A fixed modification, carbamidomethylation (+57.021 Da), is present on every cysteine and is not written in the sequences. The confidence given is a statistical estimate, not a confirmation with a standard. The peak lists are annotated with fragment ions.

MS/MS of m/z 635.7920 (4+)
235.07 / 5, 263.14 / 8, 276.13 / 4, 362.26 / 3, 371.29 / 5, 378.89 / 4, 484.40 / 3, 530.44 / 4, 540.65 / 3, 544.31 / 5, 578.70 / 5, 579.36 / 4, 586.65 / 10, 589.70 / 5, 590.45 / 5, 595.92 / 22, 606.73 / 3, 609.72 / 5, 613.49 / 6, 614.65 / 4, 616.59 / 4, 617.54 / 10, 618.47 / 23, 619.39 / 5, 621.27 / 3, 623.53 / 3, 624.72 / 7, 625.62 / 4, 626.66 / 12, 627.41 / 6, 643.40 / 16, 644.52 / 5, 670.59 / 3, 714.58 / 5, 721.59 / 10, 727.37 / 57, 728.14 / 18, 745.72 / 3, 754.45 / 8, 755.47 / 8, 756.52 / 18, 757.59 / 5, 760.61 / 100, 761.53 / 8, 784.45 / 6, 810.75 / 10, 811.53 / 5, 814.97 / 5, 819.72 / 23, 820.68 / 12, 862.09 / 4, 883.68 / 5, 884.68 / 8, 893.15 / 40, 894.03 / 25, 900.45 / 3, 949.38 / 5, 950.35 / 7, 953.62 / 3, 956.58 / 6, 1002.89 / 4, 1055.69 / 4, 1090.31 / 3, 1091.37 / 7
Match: unknown
Measured neutral mass: 2539.139 Da

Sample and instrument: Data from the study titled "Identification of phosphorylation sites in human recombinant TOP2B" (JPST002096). Origin (species): Homo sapiens. Sample conditions: strain: HEK293 (protein source); material: recombinant deubiquitinated TOP2B protein, gel band; method: nano C18 LC-MS/MS, LTQ-Orbitrap Velos Pro, CID top-10. Cleaved with trypsin. Fragmentation | CID. The fragment scans are low resolution (about ±0.5 m/z).